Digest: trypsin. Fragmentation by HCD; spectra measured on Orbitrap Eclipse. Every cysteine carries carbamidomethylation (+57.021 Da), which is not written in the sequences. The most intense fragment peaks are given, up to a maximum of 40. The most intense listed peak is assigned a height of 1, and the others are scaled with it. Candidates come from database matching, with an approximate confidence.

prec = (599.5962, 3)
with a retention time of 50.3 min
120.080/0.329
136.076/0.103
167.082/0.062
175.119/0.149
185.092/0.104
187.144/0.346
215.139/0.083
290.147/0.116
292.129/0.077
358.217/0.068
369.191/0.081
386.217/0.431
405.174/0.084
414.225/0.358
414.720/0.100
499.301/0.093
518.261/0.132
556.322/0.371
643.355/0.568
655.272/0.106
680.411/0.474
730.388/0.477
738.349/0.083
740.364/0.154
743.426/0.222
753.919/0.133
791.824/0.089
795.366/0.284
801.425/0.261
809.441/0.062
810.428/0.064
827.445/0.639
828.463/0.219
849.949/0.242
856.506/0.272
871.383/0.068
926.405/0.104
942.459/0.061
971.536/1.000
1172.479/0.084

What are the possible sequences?
TLLCHDMMGGYLDDR
Confidence: firm
Alternatives: n/a

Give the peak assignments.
{"y1": 175.119, "y2": 290.147, "y3": 405.174, "y4": 518.261, "y6": 738.349, "y7": 795.366, "y8": 926.405, "y10": 1172.479, "y11²⁺": 655.272, "y13²⁺": 791.824, "b2": 215.139, "b7": 871.383, "a2": 187.144, "Imm-Y": 136.076}